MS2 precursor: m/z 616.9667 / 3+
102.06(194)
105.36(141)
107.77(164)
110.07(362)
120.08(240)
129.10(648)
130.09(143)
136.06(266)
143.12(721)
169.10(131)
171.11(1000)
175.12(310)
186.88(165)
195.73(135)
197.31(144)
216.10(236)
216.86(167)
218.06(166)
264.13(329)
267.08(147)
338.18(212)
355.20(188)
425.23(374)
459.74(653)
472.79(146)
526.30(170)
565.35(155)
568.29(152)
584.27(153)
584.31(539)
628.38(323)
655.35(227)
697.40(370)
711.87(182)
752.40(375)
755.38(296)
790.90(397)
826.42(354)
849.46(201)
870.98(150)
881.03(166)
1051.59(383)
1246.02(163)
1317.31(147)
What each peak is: no ion series assigned
Top hit: unknown

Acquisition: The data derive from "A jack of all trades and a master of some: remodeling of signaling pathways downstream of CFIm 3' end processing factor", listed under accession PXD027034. The analysed material came from Homo sapiens. Experimental condition: material: cultured cells (cell line). Acquired on Q Exactive HF.